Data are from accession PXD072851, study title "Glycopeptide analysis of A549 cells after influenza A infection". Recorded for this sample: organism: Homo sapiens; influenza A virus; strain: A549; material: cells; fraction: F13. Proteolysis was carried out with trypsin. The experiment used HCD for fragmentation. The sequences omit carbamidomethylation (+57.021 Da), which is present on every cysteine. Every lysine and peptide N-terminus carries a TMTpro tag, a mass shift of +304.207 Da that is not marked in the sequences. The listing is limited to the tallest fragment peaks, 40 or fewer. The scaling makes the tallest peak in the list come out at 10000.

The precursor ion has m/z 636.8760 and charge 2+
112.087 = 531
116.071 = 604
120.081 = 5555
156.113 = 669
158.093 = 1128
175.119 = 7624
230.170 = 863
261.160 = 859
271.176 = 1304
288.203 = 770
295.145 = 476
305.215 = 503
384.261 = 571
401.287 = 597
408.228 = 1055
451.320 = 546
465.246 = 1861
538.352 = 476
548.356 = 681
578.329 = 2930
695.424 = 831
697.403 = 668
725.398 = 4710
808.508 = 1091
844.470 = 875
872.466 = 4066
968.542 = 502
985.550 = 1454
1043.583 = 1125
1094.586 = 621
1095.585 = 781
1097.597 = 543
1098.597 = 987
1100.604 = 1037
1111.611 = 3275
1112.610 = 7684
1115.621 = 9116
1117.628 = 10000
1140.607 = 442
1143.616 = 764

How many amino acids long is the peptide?
It contains 7 residues.

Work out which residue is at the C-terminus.
It is arginine (R).

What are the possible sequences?
CLFFLLR (0.99)

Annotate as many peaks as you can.
112.087 imm R-NH3, 120.081 imm F, 158.093 y1-NH3, 175.119 y1, 261.160 int LF, 271.176 y2-NH3, 288.203 y2, 295.145 int FF, 305.215 whole tag, 384.261 y3-NH3, 401.287 y3, 408.228 int LFF, 465.246 b1, 548.356 y4, 578.329 b2, 695.424 y5, 697.403 a3, 725.398 b3, 808.508 y6, 844.470 a4, 872.466 b4, 985.550 b5

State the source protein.
WD repeat-containing protein 3 (WDR3, Q9UNX4, Homo sapiens), residues 855 to 861.

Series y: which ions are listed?
y1, y2, y3, y4, y5 and y6.

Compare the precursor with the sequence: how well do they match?
The mass error is -0.8 ppm, as the calculated m/z is 636.8765.